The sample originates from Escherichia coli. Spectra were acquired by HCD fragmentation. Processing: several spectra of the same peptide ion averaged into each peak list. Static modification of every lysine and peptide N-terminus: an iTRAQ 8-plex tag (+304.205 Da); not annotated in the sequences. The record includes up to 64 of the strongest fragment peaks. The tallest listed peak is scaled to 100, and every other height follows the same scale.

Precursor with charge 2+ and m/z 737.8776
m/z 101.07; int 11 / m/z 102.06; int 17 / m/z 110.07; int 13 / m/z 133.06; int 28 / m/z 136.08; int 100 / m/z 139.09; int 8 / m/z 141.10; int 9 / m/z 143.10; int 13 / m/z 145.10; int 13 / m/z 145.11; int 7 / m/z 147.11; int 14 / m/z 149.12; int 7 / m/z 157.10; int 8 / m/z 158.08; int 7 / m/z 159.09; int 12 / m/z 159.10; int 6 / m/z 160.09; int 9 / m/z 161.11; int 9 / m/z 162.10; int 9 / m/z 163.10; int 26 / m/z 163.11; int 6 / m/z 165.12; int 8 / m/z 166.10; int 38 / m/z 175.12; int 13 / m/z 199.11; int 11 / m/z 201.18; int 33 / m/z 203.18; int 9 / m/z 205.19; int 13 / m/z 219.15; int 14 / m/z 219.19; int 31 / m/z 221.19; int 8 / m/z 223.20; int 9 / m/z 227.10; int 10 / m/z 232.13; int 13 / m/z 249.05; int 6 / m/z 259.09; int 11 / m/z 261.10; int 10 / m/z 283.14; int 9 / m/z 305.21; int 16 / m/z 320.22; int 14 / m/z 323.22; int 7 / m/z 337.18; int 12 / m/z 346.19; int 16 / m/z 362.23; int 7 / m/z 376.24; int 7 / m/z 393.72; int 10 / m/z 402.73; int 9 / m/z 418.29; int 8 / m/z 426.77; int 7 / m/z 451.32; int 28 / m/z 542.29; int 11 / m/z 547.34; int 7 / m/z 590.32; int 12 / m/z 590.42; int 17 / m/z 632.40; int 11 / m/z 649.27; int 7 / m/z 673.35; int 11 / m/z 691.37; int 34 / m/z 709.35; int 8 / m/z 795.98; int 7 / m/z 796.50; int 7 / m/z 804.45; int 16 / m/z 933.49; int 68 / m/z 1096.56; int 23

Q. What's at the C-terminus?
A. Asparagine (N)

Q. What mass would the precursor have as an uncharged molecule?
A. 1473.741 Da, the result of (m/z minus 1.00728) times 2.

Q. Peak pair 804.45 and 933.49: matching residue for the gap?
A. Gap: 129.04 | Match: glutamate (E) | Residue mass: 129.04

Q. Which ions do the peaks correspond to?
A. imm(Y) = 136.08 | b7 = 933.49 | b5 = 691.37 | y1 = 133.06 | b8 = 1096.56 | imm(E) = 102.06 | b6 = 804.45 | cleaved tag = 305.21 | y2 = 232.13 | b4 = 590.32 | b5-H2O = 673.35 | b1 = 362.23

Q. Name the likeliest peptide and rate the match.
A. GGGNTIEYFVN
ID confidence: 99%

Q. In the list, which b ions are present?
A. b1, b4, b5, b6, b7 and b8.

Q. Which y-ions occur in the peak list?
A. y1 and y2.

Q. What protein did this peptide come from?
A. Soluble pyridine nucleotide transhydrogenase (sthA, P27306), residues 432 to 442.

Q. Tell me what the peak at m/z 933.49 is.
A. The annotation at m/z 933.49 is b7, which stands for the first 7 residues (GGGNTIE), charge 1+.